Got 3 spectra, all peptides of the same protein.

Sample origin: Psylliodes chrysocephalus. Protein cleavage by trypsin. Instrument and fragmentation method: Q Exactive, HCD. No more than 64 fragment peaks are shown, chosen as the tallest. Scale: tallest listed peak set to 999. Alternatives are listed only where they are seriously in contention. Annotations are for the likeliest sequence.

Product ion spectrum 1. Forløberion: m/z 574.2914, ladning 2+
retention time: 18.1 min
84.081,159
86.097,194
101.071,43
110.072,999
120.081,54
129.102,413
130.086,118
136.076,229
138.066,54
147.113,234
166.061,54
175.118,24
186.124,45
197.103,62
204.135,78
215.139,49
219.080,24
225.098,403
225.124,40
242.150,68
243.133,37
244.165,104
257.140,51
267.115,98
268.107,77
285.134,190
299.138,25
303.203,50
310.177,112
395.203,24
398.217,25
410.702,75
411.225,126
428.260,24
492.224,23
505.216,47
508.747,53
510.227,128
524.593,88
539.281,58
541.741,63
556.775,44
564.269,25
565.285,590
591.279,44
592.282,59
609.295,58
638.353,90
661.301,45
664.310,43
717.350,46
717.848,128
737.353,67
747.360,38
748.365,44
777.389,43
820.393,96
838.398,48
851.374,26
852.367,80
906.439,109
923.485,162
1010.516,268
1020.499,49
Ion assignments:
84.081  K-NH3 immonium
86.097  L/I immonium
101.071  Q immonium
110.072  H immonium
129.102  y1-H2O
130.086  y1-NH3
136.076  Y immonium
147.113  y1
197.103  a2
225.098  b2
310.177  y2
395.203  b4
410.702  b8-H2O^2+
411.225  y3
492.224  b5-H2O
510.227  b5
539.281  y4
565.285  prec-H2O^2+
591.279  b6-H2O
609.295  b6
638.353  y5
737.353  b7
820.393  b8-H2O
838.398  b8
923.485  y8
1010.516  y9
Peptide candidates:
- HSGLDVQTYK (high, 99%)

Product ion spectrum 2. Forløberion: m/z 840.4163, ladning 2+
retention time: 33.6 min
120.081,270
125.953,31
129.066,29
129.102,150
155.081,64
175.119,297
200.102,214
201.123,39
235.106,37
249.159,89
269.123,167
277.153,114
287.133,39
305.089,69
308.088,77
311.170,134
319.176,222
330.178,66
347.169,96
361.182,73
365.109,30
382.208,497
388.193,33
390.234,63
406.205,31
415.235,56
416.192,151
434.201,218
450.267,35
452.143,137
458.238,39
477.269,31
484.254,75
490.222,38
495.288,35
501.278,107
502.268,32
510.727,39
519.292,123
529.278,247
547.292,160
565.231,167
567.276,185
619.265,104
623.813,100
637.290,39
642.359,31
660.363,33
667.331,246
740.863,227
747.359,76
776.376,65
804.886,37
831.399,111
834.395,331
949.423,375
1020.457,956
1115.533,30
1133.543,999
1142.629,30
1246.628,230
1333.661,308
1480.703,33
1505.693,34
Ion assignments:
120.081  F immonium
129.066  b2
175.119  y1
200.102  b3
201.123  int. SI
235.106  int. FS
319.176  a4
347.169  b4
361.182  y3
406.205  a5
416.192  b5-H2O
434.201  b5
490.222  y4
510.727  y9^2+
519.292  a6
529.278  b6-H2O
547.292  b6
567.276  y10^2+
619.265  y5
623.813  y11^2+
642.359  b7-H2O
660.363  b7
667.331  y12^2+
740.863  y13^2+
747.359  y6
776.376  y14^2+
804.886  y15^2+
831.399  prec-H2O^2+
834.395  y7
949.423  y8
1020.457  y9
1115.533  y10-H2O
1133.543  y10
1246.628  y11
1333.661  y12
1480.703  y13
1505.693  b15
Peptide candidates:
- AGAFSIIADSKEEADR (high, 99%)

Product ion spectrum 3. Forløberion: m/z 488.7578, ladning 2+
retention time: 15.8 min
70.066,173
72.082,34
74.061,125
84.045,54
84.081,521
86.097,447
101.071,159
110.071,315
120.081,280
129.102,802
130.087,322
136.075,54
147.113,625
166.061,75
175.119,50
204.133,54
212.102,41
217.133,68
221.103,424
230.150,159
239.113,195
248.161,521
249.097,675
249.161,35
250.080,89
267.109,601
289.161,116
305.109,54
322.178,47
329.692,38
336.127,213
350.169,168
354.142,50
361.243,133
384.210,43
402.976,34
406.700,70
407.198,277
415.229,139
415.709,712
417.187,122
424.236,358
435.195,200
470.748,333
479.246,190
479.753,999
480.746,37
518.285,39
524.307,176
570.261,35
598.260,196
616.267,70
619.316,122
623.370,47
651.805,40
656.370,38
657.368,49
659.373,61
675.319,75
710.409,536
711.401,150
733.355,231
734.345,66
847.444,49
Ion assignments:
72.082  V immonium
74.061  T immonium
84.045  E-H2O immonium
84.081  K-NH3 immonium
86.097  L/I immonium
110.071  H immonium
129.102  y1-H2O
130.087  y1-NH3
136.075  Y immonium
147.113  y1
230.150  y2-H2O
239.113  a2
248.161  y2
249.097  b2-H2O
267.109  b2
336.127  b3-H2O
350.169  int. SVY
354.142  b3
361.243  y3
406.700  b7-H2O^2+
415.229  y7-H2O^2+
415.709  b7^2+
424.236  y7^2+
435.195  b4-H2O
479.753  prec-H2O^2+
524.307  y4
598.260  b5-H2O
616.267  b5
623.370  y5
710.409  y6
Peptide candidates:
- EHSVYLTK (high, 99%)

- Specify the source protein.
  Aspartate aminotransferase (PSYICH_LOCUS13423, A0A9P0D3T5).

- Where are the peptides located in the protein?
  HSGLDVQTYK (165-174), AGAFSIIADSKEEADR (282-297), EHSVYLTK (391-398).

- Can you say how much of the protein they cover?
  The sequence coverage is 34 of 424 residues, equal to 8%.